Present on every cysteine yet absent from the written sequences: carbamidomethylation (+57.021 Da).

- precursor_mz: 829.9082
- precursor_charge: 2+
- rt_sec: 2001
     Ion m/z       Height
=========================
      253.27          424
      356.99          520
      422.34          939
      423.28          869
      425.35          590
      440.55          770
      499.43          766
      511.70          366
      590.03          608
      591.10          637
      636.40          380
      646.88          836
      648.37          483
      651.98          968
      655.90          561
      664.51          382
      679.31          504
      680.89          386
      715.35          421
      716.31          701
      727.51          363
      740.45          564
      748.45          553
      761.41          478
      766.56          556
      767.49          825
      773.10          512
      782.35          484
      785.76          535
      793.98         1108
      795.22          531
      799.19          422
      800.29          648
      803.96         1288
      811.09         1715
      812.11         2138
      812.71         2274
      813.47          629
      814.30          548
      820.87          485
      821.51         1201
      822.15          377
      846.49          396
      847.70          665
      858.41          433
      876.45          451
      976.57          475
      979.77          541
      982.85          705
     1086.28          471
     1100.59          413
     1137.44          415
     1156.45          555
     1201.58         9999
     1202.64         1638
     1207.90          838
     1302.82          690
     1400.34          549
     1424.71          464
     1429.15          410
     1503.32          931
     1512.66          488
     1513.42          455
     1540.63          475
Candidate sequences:
1) ENLTPQEMDNILNK: 90%
Calculated monoisotopic mass: 1657.7981 Da
Precursor error: +2.2 ppm
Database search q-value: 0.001
Residues the ladder does not order: E1-L3, P5-Q6, D9-K14
Fragment matches: {"716.31": "y6", "847.70": "y7", "976.57": "y8", "1201.58": "y10", "1302.82": "y11", "651.98": "y11++", "812.71": "b7", "1202.64": "y10 13C"}

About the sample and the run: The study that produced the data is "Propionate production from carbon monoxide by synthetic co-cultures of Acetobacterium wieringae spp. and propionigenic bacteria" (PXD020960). Organisms in this study: Acetobacterium wieringae and Anaerotignum neopropionicum DSM 3847. Sample details: strain: Acetobacterium wieringae strain JM + Anaerotignum neopropionicum DSM 3847; material: cell pellet; treatment: carbon monoxide with 20 mM acetate; medium: basal medium with 1 mM formate, 0.1 g/L yeast extract, 20 mM acetate, CO/N2/CO2 (50:30:20) headspace; time: day 15; extract: SDS lysate, in-gel trypsin digest; fraction: gel slice 1. Digestion of the proteins employed trypsin. Spectra were acquired by CID fragmentation; the instrument was LTQ Orbitrap. Fragment tolerance: 0.5 m/z.